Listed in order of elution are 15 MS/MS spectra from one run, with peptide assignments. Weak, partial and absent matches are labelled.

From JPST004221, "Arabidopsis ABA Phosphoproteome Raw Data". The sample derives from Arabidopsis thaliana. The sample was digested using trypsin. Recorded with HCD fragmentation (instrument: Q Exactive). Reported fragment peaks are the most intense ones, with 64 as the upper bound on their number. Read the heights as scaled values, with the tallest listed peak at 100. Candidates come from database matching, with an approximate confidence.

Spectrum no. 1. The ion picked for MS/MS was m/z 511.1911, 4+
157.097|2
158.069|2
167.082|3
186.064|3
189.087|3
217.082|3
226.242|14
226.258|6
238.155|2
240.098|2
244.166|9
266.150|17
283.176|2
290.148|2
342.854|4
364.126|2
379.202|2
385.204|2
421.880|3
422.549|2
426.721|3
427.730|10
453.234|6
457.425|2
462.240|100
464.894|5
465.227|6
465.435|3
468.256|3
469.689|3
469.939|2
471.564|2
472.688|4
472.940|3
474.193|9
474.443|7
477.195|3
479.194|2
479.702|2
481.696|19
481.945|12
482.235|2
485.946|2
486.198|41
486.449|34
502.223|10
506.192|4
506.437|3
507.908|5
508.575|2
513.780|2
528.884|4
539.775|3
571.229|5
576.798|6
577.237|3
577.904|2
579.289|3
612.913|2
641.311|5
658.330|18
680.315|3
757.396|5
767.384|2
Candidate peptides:
#1 [+42.0106]-ATSEAEY[+79.9663]ES[+79.9663]DPEELNR, doubtful
#2 [+42.0106]-ATS[+79.9663]EAEYES[+79.9663]DPEELNR, doubtful
#3 [+42.0106]-AT[+79.9663]SEAEYES[+79.9663]DPEELNR, doubtful
Observed mass: 2040.735 Da
Annotated peaks for the first candidate:
y4^2+: 266.150
y6: 757.396
y6^2+: 379.202
b5: 502.223

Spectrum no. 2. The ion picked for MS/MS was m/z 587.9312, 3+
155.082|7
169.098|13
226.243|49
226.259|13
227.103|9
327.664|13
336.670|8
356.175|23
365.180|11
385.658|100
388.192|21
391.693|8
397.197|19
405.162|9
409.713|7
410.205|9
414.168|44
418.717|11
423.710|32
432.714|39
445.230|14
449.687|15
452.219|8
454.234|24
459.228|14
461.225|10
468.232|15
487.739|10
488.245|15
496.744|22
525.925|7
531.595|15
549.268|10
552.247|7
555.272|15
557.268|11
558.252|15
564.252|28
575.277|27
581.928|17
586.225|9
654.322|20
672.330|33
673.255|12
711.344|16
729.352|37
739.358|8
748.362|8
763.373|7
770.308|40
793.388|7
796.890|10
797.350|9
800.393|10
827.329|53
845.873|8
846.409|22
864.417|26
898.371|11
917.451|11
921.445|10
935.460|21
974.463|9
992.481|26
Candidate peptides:
#1 APELHTGGTAGPSSNS[+79.9663]AK, leaning
#2 APELHTGGTAGPSS[+79.9663]NSAK, doubtful
Observed mass: 1760.772 Da
Annotated peaks for the first candidate:
y5: 586.225
y6: 673.255
y7: 770.308
y7^2+: 385.658
y8: 827.329
y8^2+: 414.168
y9: 898.371
y9^2+: 449.687
y16^2+: 797.350
y17^2+: 845.873
y17^3+: 564.252
b2: 169.098
b8: 763.373
b9: 864.417
b9^2+: 432.714
b10: 935.460
b10^2+: 468.232
b11: 992.481
b11^2+: 496.744
y5-H3PO4: 488.245
y6-H3PO4: 575.277
y7-H3PO4: 672.330
y7-H3PO4^2+: 336.670
y8-H3PO4: 729.352
y8-H3PO4^2+: 365.180
y8-H2O^2+: 405.162
y9-H3PO4: 800.393
y16-H3PO4^2+: 748.362
y17-H3PO4^2+: 796.890
b9-H2O: 846.409
b9-H2O^2+: 423.710
b10-H2O: 917.451
b10-H2O^2+: 459.228
b11-H2O: 974.463
b11-H2O^2+: 487.739
parent-H3PO4^3+: 555.272
parent-H2O^3+: 581.928
GP internal: 155.082
PE internal: 227.103

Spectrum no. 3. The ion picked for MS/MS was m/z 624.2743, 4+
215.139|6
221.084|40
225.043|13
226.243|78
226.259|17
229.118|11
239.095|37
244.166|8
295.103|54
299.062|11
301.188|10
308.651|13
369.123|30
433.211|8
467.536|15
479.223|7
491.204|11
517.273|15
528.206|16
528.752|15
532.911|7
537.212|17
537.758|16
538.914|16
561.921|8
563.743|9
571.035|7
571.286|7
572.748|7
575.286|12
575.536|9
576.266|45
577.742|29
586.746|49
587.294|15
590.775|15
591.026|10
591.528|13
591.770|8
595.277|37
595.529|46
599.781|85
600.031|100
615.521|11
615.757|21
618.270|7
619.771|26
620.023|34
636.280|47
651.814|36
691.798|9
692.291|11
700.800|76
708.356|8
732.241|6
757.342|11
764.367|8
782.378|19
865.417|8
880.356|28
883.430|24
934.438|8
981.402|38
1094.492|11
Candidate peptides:
#1 HKGSHS[+79.9663]GTGGSVVELTSTSS[+79.9663]HGPK, doubtful
#2 HKGSHS[+79.9663]GTGGSVVELTSTS[+79.9663]SHGPK, doubtful
#3 HKGS[+79.9663]HSGTGGSVVELTSTSS[+79.9663]HGPK, doubtful
#4 HKGS[+79.9663]HSGTGGSVVELTSTS[+79.9663]SHGPK, doubtful
Observed mass: 2493.068 Da
Annotated peaks for the first candidate:
y2: 244.166
y3: 301.188
y8: 880.356
y9: 981.402
y9^2+: 491.204
y10: 1094.492
b11^2+: 537.212
b12^2+: 586.746
b13^2+: 636.280
b14^2+: 700.800
b14^3+: 467.536
b15^2+: 757.342
b16^3+: 538.914
y8-H3PO4: 782.378
y9-H3PO4: 883.430
b6-H3PO4^2+: 308.651
b11-H2O^2+: 528.206
b12-H3PO4^2+: 537.758
b12-H2O^2+: 577.742
b13-H3PO4^2+: 587.294
b14-H3PO4^2+: 651.814
b14-H2O^2+: 691.798
b14-NH3^2+: 692.291
b15-H3PO4^2+: 708.356
parent-H3PO4^4+: 599.781
parent-H2O^4+: 619.771
parent-NH3^4+: 620.023
LT internal: 215.139
VE internal: 229.118
parent-H3PO4^4+ isotope: 600.031

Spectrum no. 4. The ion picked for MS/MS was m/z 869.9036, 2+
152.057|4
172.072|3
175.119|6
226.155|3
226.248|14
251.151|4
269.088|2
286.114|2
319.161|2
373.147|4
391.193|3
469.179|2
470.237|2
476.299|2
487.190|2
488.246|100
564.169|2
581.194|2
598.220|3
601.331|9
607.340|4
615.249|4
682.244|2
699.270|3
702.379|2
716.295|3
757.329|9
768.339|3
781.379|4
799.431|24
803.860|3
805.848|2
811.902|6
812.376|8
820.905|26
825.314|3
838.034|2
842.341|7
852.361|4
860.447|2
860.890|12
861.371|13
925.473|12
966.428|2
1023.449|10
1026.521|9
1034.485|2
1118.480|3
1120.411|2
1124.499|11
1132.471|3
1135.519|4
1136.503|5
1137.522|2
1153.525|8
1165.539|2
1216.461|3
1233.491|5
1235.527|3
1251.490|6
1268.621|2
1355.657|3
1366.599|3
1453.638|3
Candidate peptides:
#1 KPHLMPSS[+79.9663]PEHVDGK, leaning
#2 KPHLMPS[+79.9663]SPEHVDGK, doubtful
Observed mass: 1737.793 Da
Annotated peaks for the first candidate:
y3: 319.161
y7: 781.379
y7^2+: 391.193
y10: 1132.471
y13^2+: 757.329
y14^2+: 805.848
b2: 226.155
b4: 476.299
b5: 607.340
b13^2+: 768.339
y10-H3PO4: 1034.485
y11-H3PO4: 1165.539
b8-H3PO4: 860.447
parent-H3PO4^2+: 820.905
parent-H2O^2+: 860.890

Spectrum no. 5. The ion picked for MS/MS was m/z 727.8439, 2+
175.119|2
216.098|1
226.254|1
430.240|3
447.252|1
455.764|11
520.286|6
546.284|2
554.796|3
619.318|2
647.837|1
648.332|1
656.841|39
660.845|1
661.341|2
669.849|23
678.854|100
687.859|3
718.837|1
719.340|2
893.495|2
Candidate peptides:
#1 FTS[+79.9663]EPNIRPASR, fairly confident
Modified residues: phosphorylation on S3
Precursor error: +1.2 ppm
Observed mass: 1453.673 Da
Annotated peaks:
y1: 175.119
y4: 430.240
y8^2+: 455.764
y9^2+: 520.286
y8-NH3: 893.495
y8-NH3^2+: 447.252
y10-H3PO4^2+: 554.796
parent-H3PO4^2+: 678.854
parent-H2O^2+: 718.837
parent-NH3^2+: 719.340

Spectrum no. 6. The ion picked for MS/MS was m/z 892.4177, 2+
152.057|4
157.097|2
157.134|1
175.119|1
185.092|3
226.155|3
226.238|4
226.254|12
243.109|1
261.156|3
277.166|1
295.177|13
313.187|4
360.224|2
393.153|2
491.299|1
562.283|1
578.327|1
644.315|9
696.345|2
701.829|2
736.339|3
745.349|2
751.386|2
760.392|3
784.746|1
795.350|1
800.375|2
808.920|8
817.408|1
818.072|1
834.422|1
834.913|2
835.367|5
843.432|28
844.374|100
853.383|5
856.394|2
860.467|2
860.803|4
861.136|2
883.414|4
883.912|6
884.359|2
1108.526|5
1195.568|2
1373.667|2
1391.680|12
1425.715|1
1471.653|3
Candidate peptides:
#1 S[+79.9663]PKPVSPTSNFSDVNK, confident
Modified residues: phosphorylation on S1
Precursor error: +1.1 ppm
Observed mass: 1782.821 Da
Annotated peaks:
y2: 261.156
y3: 360.224
y5: 562.283
y10: 1108.526
y11: 1195.568
y13: 1391.680
y13^2+: 696.345
y14^2+: 760.392
y15^2+: 808.920
b3: 393.153
y13-H2O: 1373.667
y14-H2O^2+: 751.386
b3-H3PO4: 295.177
b5-H3PO4: 491.299
b6-H3PO4: 578.327
b8-H2O: 856.394
parent-H3PO4^2+: 843.432
parent-H2O^2+: 883.414
parent-NH3^2+: 883.912

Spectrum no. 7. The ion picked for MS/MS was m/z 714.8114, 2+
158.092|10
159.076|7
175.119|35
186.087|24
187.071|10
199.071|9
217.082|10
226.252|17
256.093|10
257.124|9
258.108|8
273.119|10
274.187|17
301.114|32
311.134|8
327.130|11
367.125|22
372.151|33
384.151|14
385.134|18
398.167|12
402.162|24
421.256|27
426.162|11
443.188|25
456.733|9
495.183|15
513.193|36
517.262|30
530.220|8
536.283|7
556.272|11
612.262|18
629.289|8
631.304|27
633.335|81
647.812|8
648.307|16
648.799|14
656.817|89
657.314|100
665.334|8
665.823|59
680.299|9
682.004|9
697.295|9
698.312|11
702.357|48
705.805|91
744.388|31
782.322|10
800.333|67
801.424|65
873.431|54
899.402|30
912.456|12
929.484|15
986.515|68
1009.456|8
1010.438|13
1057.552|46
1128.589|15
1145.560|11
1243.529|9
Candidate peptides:
#1 QGSEQVS[+79.9663]PDFVR, confident
Modified residues: phosphorylation on S7
Precursor error: +0.0 ppm
Observed mass: 1427.608 Da
Annotated peaks:
y1: 175.119
y2: 274.187
y3: 421.256
y4: 536.283
y5: 633.335
y6: 800.333
y7: 899.402
y10: 1243.529
b2: 186.087
b3: 273.119
b4: 402.162
b5: 530.220
b6: 629.289
y6-H3PO4: 702.357
y6-H2O: 782.322
y7-H3PO4: 801.424
y8-H3PO4: 929.484
y8-H2O: 1009.456
y8-NH3: 1010.438
y10-H3PO4: 1145.560
b3-NH3: 256.093
b4-H2O: 384.151
b4-NH3: 385.134
b5-NH3: 513.193
b6-NH3: 612.262
b7-H3PO4: 698.312
a2: 158.092
parent-H3PO4^2+: 665.823
parent-H2O^2+: 705.805
SE-H2O internal: 199.071
SE internal: 217.082
EQ internal: 258.108
Further peaks fit a co-eluting peptide: DANAALEINPDSAK [z=2] - b2 187.071, b3 301.114, b4 372.151, b5 443.188, y5 517.262, b6 556.272, y6 631.304, y7 744.388, y8 873.431, y9 986.515, y10 1057.552, y11 1128.589

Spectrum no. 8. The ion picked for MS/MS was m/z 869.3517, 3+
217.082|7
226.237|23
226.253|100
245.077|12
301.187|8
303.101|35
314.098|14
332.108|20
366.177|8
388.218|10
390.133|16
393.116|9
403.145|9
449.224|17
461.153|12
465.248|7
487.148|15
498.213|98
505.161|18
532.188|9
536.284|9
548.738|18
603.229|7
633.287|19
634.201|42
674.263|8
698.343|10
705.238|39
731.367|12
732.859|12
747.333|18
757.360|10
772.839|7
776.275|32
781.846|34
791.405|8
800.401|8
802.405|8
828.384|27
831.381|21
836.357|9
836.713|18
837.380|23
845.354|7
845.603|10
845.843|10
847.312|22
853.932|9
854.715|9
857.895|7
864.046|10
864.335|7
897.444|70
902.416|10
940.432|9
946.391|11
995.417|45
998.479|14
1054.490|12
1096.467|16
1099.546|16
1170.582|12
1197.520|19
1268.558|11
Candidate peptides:
#1 [+42.0106]-MESDEAAAVS[+79.9663]PQATTPS[+79.9663]GGTGASGPK, fairly confident
Modified residues: acetylation on the N-terminus, phosphorylation on S10 and phosphorylation on S17
Precursor error: +1.6 ppm
Observed mass: 2605.033 Da
Annotated peaks:
y3: 301.187
y4: 388.218
y9: 731.367
y11: 995.417
y11^2+: 498.213
y12: 1096.467
y12^2+: 548.738
y13: 1197.520
y14: 1268.558
y16^2+: 747.333
b2: 303.101
b3: 390.133
b4: 505.161
b5: 634.201
b6: 705.238
b7: 776.275
b8: 847.312
b9: 946.391
y11-H3PO4: 897.444
y11-H3PO4^2+: 449.224
y13-H3PO4: 1099.546
y14-H3PO4: 1170.582
y16-H3PO4^2+: 698.343
y17-H3PO4^2+: 781.846
y18-H3PO4^2+: 831.381
y20-H3PO4^2+: 902.416
b4-H2O: 487.148
ES internal: 217.082
DE internal: 245.077
ESD-H2O internal: 314.098
ESD internal: 332.108
S[+79.9663]PQ internal: 393.116
SDEA internal: 403.145
ESDE internal: 461.153

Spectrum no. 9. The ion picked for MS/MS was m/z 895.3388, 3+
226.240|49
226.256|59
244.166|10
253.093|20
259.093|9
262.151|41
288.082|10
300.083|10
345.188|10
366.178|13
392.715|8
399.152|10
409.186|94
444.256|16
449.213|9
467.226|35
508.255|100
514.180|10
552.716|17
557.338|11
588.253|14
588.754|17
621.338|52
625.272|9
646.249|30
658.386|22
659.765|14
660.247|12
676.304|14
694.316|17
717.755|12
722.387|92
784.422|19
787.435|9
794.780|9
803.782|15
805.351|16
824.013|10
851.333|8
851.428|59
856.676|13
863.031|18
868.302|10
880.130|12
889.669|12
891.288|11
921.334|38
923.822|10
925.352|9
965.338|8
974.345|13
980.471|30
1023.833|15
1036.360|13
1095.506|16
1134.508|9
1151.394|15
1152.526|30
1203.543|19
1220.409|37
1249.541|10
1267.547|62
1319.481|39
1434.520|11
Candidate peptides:
#1 HDLTS[+79.9663]SAEDDS[+79.9663]VDGDEETLVM[+15.9949]SR, tentative
#2 HDLTSS[+79.9663]AEDDS[+79.9663]VDGDEETLVM[+15.9949]SR, tentative
Observed mass: 2682.995 Da
Annotated peaks for the first candidate:
y2: 262.151
y3: 409.186
y4: 508.255
y5: 621.338
y6: 722.387
y7: 851.428
y8: 980.471
y9: 1095.506
y10: 1152.526
y11: 1267.547
b2: 253.093
b3: 366.178
b4: 467.226
b8: 921.334
b9: 1036.360
b10: 1151.394
y3-CH4SO: 345.188
y4-CH4SO: 444.256
y5-CH4SO: 557.338
y6-CH4SO: 658.386
y7-CH4SO: 787.435
y10-H2O: 1134.508
y11-CH4SO: 1203.543
y11-H2O: 1249.541
y11-H2O^2+: 625.272
b4-H2O: 449.213
b7-H3PO4: 694.316
b11-H3PO4: 1220.409
b12-H3PO4: 1319.481
b12-H3PO4^2+: 660.247
b13-H3PO4^2+: 717.755
b15-H3PO4^2+: 803.782
b16-H3PO4^2+: 868.302
parent-NH3^3+: 889.669
EE internal: 259.093
DGD internal: 288.082

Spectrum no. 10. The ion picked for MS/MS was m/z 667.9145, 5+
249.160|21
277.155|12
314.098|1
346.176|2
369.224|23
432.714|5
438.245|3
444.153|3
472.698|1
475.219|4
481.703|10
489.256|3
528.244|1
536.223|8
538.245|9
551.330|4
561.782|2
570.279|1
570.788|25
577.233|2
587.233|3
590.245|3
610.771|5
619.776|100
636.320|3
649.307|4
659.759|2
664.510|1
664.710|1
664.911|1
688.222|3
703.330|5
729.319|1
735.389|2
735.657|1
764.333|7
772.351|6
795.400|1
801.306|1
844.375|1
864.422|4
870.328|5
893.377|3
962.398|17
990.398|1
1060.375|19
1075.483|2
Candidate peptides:
#1 KTDGSTTPAYAHGQHHSIFS[+79.9663]PATGAVSDSSLK, doubtful
#2 KTDGSTTPAYAHGQHHSIFSPAT[+79.9663]GAVSDSSLK, doubtful
#3 KTDGSTT[+79.9663]PAYAHGQHHSIFSPATGAVSDSSLK, doubtful
Observed mass: 3334.536 Da
Annotated peaks for the first candidate:
y6: 636.320
y7: 735.389
parent-NH3^5+: 664.510
parent-NH3^5+ isotope: 664.710
parent-NH3^5+ 2nd isotope: 664.911

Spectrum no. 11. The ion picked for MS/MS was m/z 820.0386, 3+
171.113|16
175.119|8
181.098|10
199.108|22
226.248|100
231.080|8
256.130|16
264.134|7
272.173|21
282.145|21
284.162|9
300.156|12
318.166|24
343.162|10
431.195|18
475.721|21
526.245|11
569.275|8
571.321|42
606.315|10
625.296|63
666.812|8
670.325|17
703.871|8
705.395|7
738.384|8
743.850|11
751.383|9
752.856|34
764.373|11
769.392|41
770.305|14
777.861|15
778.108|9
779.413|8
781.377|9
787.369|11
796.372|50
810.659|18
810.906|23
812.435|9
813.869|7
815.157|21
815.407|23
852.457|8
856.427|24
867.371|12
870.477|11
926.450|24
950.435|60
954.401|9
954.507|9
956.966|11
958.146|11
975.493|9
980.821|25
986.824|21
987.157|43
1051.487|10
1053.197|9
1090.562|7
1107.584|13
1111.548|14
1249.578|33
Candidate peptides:
#1 S[+79.9663]LTM[+15.9949]PAAVSPGTPTTPTT[+79.9663]PTTPR, leaning
#2 S[+79.9663]LTM[+15.9949]PAAVSPGTPTTPT[+79.9663]TPTTPR, doubtful
#3 SLT[+79.9663]M[+15.9949]PAAVSPGTPTTPTT[+79.9663]PTTPR, doubtful
Observed mass: 2457.094 Da
Annotated peaks for the first candidate:
y1: 175.119
y2: 272.173
y5: 571.321
y8: 950.435
y8^2+: 475.721
y9: 1051.487
y9^2+: 526.245
y11: 1249.578
y11^2+: 625.296
y14^2+: 752.856
y15^2+: 796.372
y22^3+: 764.373
b8: 867.371
b9: 954.401
y8-H3PO4: 852.457
y12-H2O^2+: 666.812
y14-H3PO4^2+: 703.871
y14-H2O^2+: 743.850
y19-NH3^2+: 956.966
b3-H3PO4: 284.162
b4-H3PO4: 431.195
b7-H3PO4: 670.325
b8-H3PO4: 769.392
b9-H3PO4: 856.427
b12-H3PO4: 1111.548
AV internal: 171.113
TP-H2O internal: 181.098
TP internal: 199.108
PGT internal: 256.130
TPT-H2O internal: 282.145
TPT internal: 300.156
SPGT internal: 343.162

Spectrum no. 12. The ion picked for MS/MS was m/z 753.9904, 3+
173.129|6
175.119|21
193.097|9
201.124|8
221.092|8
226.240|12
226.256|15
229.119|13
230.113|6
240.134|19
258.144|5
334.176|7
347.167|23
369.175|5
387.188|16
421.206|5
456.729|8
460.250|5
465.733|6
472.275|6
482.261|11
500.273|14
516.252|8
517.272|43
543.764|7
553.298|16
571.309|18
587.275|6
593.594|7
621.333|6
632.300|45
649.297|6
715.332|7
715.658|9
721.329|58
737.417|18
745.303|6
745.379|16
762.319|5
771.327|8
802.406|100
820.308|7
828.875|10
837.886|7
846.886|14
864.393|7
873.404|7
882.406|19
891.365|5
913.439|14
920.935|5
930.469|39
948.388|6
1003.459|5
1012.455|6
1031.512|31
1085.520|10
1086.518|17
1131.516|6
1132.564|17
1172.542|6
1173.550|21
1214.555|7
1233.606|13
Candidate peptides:
#1 GVLDHVSEYFDC[+57.0215]S[+79.9663]HGSSKR, doubtful
#2 GVLDHVSEYFDC[+57.0215]SHGS[+79.9663]SKR, doubtful
#3 GVLDHVSEYFDC[+57.0215]SHGSS[+79.9663]KR, doubtful
#4 GVLDHVS[+79.9663]EYFDC[+57.0215]SHGSSKR, doubtful
Observed mass: 2258.949 Da
Annotated peaks for the first candidate:
y1: 175.119
y13^2+: 820.308
b6: 621.333
y4-NH3: 460.250
y5-NH3: 517.272
y13-H3PO4^2+: 771.327
y17-H3PO4^2+: 1003.459
parent-H3PO4^3+: 721.329

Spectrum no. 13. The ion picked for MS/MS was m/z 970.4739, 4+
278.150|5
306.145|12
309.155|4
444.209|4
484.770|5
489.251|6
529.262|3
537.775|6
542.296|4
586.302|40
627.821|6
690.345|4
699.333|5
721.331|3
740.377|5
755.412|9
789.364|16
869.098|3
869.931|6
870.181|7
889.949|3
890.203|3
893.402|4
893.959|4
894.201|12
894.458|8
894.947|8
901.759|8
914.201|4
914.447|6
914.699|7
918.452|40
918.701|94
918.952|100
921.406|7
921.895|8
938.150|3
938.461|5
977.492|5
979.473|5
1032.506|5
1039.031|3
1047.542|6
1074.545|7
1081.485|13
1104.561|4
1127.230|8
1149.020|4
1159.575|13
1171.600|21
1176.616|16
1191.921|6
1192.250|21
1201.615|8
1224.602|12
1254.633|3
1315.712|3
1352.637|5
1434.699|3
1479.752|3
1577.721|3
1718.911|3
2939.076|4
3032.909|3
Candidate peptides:
#1 [-17.0265]-QPPPPPPRPQTPPTFVPEETQPQT[+79.9663]PPPPNQHQTR, fairly confident
Modified residues: cyclisation to pyroglutamate on the N-terminus and phosphorylation on T24
Precursor error: +2.3 ppm
Observed mass: 3877.866 Da
Annotated peaks:
y8: 977.492
y8^2+: 489.251
y9: 1074.545
y9^2+: 537.775
y10: 1171.600
y10^2+: 586.302
y13: 1577.721
y13^2+: 789.364
y18^2+: 1081.485
y18^3+: 721.331
y23^3+: 901.759
y30^3+: 1159.575
y31^3+: 1191.921
y32^4+: 918.452
b3: 306.145
b11: 1176.616
y9-NH3^2+: 529.262
y11-H3PO4: 1254.633
y11-H3PO4^2+: 627.821
y13-H3PO4: 1479.752
y13-H3PO4^2+: 740.377
y18-H3PO4^2+: 1032.506
a3: 278.150
PPN internal: 309.155
PPTFV internal: 542.296
y32^4+ isotope: 918.701
y32^4+ 2nd isotope: 918.952
y31^3+ isotope: 1192.250

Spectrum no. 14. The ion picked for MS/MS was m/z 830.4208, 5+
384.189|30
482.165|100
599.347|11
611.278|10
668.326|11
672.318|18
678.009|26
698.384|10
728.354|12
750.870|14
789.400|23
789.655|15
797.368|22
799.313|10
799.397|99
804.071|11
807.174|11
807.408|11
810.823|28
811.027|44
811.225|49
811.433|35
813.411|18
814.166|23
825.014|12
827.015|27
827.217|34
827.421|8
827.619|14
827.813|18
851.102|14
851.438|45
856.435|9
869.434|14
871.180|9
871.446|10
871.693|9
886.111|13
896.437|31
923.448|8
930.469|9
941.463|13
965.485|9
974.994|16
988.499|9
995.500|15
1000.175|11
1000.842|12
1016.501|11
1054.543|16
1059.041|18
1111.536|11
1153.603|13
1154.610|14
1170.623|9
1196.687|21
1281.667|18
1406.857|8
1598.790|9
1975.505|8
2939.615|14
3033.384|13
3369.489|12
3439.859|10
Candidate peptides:
#1 KYGPDGTVVALS[+79.9663]PKPISSAPAPSHLPPPSSHVIDFSASEK, leaning
#2 KYGPDGT[+79.9663]VVALSPKPISSAPAPSHLPPPSSHVIDFSASEK, doubtful
Observed mass: 4147.068 Da
Annotated peaks for the first candidate:
y6: 668.326
y8: 896.437
y9: 995.500
y14^2+: 750.870
y15^2+: 799.397
y19^2+: 1016.501
y19^3+: 678.009
b10: 988.499
b19^2+: 974.994
b21^2+: 1059.041
b24^3+: 813.411
b25^3+: 851.102
b12-H3PO4: 1170.623
b14-H3PO4^2+: 698.384
b18-H2O^2+: 930.469
parent-H3PO4^5+: 810.823
parent-NH3^5+: 827.015
parent-H3PO4^5+ isotope: 811.027
parent-H3PO4^5+ 2nd isotope: 811.225
parent-NH3^5+ isotope: 827.217
parent-NH3^5+ 2nd isotope: 827.421
parent-NH3^5+ 3rd isotope: 827.619

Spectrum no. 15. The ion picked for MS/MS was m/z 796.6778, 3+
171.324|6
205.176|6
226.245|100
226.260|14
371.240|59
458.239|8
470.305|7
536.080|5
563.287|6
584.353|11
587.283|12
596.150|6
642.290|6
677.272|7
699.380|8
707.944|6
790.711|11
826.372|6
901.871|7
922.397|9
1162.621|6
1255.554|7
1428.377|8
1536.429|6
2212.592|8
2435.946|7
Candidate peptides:
#1 TGIWEYGDIQS[+79.9663]DDEDNVPVR, fairly confident
Modified residues: phosphorylation on S11
Precursor error: +6.7 ppm
Observed mass: 2387.012 Da
Annotated peaks:
y3: 371.240
y4: 470.305
y5: 584.353
y6: 699.380
y11^2+: 677.272
b4: 458.239
b5: 587.283
b8: 922.397
y11-H3PO4: 1255.554